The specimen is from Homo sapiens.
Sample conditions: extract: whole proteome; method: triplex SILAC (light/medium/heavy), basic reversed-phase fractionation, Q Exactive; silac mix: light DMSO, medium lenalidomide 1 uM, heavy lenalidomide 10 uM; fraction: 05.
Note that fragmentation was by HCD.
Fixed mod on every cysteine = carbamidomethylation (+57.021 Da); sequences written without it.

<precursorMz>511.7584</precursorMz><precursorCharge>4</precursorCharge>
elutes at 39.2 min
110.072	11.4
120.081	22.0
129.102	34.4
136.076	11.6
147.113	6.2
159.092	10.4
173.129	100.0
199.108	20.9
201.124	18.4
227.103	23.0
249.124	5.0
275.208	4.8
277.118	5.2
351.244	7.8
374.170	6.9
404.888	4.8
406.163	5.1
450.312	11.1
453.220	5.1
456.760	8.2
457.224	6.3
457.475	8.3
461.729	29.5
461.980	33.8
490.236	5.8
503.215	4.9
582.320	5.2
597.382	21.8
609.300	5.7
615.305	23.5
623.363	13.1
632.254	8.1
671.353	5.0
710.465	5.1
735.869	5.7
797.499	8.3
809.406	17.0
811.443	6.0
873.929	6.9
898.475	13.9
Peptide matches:
  SLPEFEEWKSSTPNHKK 0.99
Modified residues: none | Elemental formula: C92H138N24O29 | Theoretical neutral mass: 2043.0062 Da | Mass error: -0.8 ppm | Bonds covered: 11 of 16 | Source protein: DNA topoisomerase 2-alpha (TOP2A, P11388) | Residues: 591-607 | Species: Homo sapiens | Neutral mass: 2043.004 Da
Matched peaks: 110.072 [imm. H], 120.081 [imm. F], 129.102 [y1-H2O], 147.113 [y1], 159.092 [imm. W], 173.129 [a2], 199.108 [internal TP], 201.124 [b2], 227.103 [internal PE], 249.124 [internal EF-CO], 275.208 [y2], 277.118 [internal EF], 374.170 [internal PEF], 404.888 [y10^3], 406.163 [internal EFE], 461.729 [y15^4], 461.980 [y15^4 iso1], 503.215 [internal PEFE], 615.305 [y15^3], 623.363 [y5], 632.254 [internal PEFEE], 671.353 [y11^2], 735.869 [y12^2], 809.406 [y13^2], 811.443 [y7], 873.929 [y14^2], 898.475 [y8]